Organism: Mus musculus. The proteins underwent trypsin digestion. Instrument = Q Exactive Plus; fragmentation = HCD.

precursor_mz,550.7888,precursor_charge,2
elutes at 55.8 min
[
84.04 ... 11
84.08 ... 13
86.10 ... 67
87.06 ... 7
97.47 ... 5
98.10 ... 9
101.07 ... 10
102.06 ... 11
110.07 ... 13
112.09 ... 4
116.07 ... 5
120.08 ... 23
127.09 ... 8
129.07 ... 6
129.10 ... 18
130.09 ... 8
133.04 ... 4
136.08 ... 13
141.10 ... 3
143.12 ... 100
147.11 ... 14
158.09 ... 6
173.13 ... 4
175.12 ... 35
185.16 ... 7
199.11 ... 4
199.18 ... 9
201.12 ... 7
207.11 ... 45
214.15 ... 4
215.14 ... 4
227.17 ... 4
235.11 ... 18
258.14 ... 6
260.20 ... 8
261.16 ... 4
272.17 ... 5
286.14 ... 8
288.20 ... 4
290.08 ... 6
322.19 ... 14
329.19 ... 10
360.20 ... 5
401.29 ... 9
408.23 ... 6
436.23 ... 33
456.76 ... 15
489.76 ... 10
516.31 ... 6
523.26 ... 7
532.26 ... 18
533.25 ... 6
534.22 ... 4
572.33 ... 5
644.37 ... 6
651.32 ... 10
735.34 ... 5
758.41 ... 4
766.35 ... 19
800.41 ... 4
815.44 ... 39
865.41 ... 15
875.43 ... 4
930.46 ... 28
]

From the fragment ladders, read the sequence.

At charge 2+, a precursor m/z of 550.7888 gives a neutral mass of 1099.563 Da.

y series, C-terminal residue first, counted from water plus a proton (19.018):
y1 175.12: +156.10 = R
y2 288.20: +113.08 = L/I
y3 401.29: +113.09 = L/I
y4 516.31: +115.02 = D
y5 644.37: +128.06 = Q
y6 758.41: +114.04 = N
y7 815.44: +57.03 = G
y8 930.46: +115.02 = D
How far from the last y ion to MH+? 170.11 = L/I with the terminal +57.02

The sequence assigned to this spectrum is (cam)-LDGNQDLIR, and its computed mass is 1099.562 Da. The masses do not tell L from I, so that choice is not read from the ladders.

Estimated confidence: 85%
Labelled peaks: {"175.12": "y1", "288.20": "y2", "401.29": "y3", "516.31": "y4", "644.37": "y5", "758.41": "y6", "815.44": "y7", "930.46": "y8", "286.14": "b2", "158.09": "y1-NH3", "143.12": "a1", "258.14": "a2", "84.04": "imm. Q-NH3", "86.10": "imm. L/I", "87.06": "imm. N", "101.07": "imm. Q", "112.09": "imm. R-NH3"}